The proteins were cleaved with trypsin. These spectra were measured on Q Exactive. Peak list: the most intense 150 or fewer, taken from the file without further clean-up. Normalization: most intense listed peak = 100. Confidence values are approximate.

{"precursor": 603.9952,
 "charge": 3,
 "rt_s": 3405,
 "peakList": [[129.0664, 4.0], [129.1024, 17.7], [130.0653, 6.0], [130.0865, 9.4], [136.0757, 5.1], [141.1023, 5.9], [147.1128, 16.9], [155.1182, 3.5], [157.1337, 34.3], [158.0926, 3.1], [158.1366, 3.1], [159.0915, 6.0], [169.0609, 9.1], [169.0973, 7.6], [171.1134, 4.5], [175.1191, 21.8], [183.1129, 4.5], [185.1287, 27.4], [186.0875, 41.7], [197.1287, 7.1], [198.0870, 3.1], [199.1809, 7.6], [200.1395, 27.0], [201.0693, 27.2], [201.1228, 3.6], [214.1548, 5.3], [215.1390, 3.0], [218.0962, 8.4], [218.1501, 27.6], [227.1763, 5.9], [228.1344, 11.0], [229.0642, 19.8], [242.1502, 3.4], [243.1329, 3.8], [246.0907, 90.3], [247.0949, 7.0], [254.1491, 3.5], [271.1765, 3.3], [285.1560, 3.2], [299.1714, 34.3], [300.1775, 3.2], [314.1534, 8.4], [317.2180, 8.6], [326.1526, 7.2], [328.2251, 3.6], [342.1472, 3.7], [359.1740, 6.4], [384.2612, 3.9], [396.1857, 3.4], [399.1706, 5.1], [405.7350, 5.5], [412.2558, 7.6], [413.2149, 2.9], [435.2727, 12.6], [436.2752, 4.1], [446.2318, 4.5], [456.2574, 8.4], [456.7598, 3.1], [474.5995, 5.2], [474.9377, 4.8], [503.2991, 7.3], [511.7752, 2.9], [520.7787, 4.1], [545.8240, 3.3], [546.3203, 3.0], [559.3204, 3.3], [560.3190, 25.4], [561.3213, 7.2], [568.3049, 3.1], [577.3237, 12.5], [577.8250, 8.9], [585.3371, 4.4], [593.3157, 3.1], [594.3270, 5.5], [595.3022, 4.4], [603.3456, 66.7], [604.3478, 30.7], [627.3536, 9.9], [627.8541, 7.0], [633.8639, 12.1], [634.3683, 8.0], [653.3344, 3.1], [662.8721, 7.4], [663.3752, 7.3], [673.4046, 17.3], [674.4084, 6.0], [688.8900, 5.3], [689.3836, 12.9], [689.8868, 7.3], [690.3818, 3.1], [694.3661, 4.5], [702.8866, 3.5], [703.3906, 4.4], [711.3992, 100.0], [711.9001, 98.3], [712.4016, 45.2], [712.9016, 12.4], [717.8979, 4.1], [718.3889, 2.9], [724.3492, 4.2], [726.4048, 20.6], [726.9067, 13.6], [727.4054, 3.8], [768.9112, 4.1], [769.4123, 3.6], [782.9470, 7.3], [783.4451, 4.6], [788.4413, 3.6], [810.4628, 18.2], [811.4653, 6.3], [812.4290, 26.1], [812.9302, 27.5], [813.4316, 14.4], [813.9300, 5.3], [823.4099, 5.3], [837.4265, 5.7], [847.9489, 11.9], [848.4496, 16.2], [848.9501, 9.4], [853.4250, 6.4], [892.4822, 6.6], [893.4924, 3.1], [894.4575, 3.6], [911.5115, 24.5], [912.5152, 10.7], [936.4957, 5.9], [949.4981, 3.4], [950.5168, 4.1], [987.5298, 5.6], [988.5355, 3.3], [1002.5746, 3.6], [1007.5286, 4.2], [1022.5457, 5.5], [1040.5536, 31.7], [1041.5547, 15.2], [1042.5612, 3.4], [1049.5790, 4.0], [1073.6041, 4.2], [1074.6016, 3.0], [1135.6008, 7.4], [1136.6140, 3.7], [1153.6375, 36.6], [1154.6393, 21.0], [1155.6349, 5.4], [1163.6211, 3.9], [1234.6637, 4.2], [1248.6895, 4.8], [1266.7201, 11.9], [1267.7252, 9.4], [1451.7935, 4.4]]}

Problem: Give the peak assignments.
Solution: y1-H2O = 129.1024, y1-NH3 = 130.0865, y1 = 147.1128, internal GQ-CO = 158.0926, W immonium = 159.0915, internal IG = 171.1134, internal GQ = 186.0875, internal IL-CO = 199.1809, y2-H2O = 200.1395, y2-NH3 = 201.1228, internal QI-CO = 214.1548, internal LE-CO = 215.1390, a2 = 218.0962, y2 = 218.1501, internal IL = 227.1763, internal NI = 228.1344, b2-NH3 = 229.0642, internal QI = 242.1502, internal LE = 243.1329, b2 = 246.0907, b2+i = 247.0949, internal NIG = 285.1560, internal IGQ = 299.1714, internal IGQ+i = 300.1775, y3 = 317.2180, b3-NH3 = 342.1472, b3 = 359.1740, b4-NH3 = 399.1706, y7²⁺ = 405.7350, internal IGQI = 412.2558, internal NIGQ = 413.2149, y8²⁺ = 456.2574, y8²⁺+i = 456.7598, y4 = 503.2991, y9-H2O²⁺ = 511.7752, y9²⁺ = 520.7787, y5 = 560.3190, y5+i = 561.3213, y10²⁺ = 577.3237, y10²⁺+i = 577.8250, y11²⁺ = 633.8639, y11²⁺+i = 634.3683, y6 = 673.4046, y6+i = 674.4084, y12-H2O²⁺ = 688.8900, y12-NH3²⁺ = 689.3836, y12-NH3²⁺+i = 689.8868, y13-NH3²⁺ = 717.8979, y13²⁺ = 726.4048, y13²⁺+i = 726.9067, y13²⁺+2i = 727.4054, y14²⁺ = 782.9470, y14²⁺+i = 783.4451, y7 = 810.4628, y7+i = 811.4653, y8 = 911.5115, y8+i = 912.5152, y9-H2O = 1022.5457, y9 = 1040.5536, y9+i = 1041.5547, y9+2i = 1042.5612, y10 = 1153.6375, y10+i = 1154.6393, y10+2i = 1155.6349, y11 = 1266.7201, y11+i = 1267.7252, y13 = 1451.7935

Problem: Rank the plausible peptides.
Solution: {"MNIGQILETHLGWVAK": 0.99}